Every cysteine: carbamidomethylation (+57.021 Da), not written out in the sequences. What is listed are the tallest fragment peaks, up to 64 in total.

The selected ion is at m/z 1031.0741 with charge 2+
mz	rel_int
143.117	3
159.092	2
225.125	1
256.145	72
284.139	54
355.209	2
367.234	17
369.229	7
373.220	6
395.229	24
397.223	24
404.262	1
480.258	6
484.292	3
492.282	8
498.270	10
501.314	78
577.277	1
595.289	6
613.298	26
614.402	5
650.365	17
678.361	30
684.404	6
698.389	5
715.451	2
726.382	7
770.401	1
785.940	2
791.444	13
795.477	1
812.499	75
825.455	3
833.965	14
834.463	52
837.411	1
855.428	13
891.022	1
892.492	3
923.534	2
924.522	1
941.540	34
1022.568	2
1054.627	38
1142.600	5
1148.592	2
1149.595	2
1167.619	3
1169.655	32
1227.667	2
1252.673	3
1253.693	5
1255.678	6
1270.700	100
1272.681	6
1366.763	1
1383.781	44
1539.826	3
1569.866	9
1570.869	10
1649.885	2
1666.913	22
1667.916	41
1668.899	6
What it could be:
1) (pyro)-QLGLPWITDIEPTIPTRK: confident, 99%
Elemental formula: C96H153N23O27
Monoisotopic mass: 2060.1306 Da
Precursor error: +1.5 ppm
Share of listed intensity explained: 84%
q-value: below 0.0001
Protein match: Methylthioribulose-1-phosphate dehydratase (MDE1, A0A8S8ZZ09)
Protein positions: 256-273
Species: Sordaria macrospora
Observed mass: 2060.134 Da
Order not shown by the fragments: Q1-L2, G3-L4, T16-K18
What each peak is:
y3 404.262
y4 501.314
y5 614.402
y6 715.451
y7 812.499
y8 941.540
y9 1054.627
y10 1169.655
y11 1270.700
y12 1383.781
y13 1569.866
y14 1666.913
y14 2+ 833.965
b2 225.125
b4 395.229
b5 492.282
b6 678.361
b7 791.444
b8 892.492
y4-NH3 484.292
y7-NH3 795.477
y8-H2O 923.534
y8-NH3 924.522
y12-NH3 1366.763
y14-NH3 1649.885
y14-NH3 2+ 825.455
a4 367.234
a6 650.365
precursor-NH3 2+ 1022.568
int(PW-CO) 256.145
int(PW) 284.139
int(PTR) 355.209
int(LPW) 397.223
int(PWIT) 498.270
int(PWITD) 613.298
int(PWITDI) 726.382
imm(W) 159.092
y13 iso1 1570.869
y14 iso1 1667.916

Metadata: The analysed material came from Sordaria macrospora. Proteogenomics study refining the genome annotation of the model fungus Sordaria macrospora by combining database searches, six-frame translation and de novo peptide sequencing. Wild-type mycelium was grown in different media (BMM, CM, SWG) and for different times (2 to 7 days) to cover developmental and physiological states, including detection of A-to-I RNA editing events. Sample conditions: strain: R19027 (wild type); genotype: wild type; genome: PRJNA391581; material: mycelium; time: 7 days; medium: BMM liquid medium; method: trypsin digestion, pH 8. The proteins were cleaved with trypsin.